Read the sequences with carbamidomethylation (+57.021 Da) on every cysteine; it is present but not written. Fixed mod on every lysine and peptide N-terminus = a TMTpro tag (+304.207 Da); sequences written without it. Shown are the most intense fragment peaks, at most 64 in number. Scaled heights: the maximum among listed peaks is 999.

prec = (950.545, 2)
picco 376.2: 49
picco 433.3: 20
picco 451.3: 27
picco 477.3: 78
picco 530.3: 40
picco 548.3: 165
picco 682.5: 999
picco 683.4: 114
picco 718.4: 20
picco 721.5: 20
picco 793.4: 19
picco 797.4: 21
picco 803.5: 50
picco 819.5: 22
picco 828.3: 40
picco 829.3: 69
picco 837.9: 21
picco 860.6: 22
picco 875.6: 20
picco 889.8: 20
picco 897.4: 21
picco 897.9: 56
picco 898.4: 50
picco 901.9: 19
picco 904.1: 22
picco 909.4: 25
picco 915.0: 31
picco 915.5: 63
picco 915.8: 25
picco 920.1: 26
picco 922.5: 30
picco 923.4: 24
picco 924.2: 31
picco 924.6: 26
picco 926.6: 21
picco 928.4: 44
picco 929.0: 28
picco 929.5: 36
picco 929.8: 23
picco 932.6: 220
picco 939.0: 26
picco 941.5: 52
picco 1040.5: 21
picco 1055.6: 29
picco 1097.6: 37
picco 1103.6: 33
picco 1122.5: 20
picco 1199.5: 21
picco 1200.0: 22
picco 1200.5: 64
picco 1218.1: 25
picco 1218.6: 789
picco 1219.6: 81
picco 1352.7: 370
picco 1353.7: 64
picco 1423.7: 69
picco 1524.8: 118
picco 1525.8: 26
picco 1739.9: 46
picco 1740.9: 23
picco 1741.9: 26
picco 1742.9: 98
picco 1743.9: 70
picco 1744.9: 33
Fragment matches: 376.2 = b1; 477.3 = b2; 530.3 = b3-18; 548.3 = b3; 682.5 = y6; 683.4 = y6 isotope; 797.4 = y7; 803.5 = b6; 860.6 = b7; 941.5 = prec-18^2; 1040.5 = y10; 1097.6 = y11; 1103.6 = b10; 1200.5 = b11-18; 1218.6 = b11; 1219.6 = b11 isotope; 1352.7 = y14; 1353.7 = y14 isotope; 1423.7 = y15; 1524.8 = y16; 1525.8 = y16 isotope
Proposed sequence: ATAPGTGSGVDPALLLR, fairly high
Formula: C77[13C]7H143N21[15N]2O26; Calculated monoisotopic mass: 1899.0750 Da; Explained intensity: 68%; Protein: Integral membrane protein (KY5_4929c, A0A291QEL0); Location: 24-40

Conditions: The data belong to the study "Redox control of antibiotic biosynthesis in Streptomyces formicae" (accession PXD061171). The sample originates from Streptomyces formicae. Conditions of this sample: material: whole-cell biomass; medium: SFM agar; time: 5 days growth. Cleavage enzyme: trypsin. Acquisition: CID on Orbitrap Eclipse. Low-resolution MS/MS; allow 0.5 m/z on fragment masses.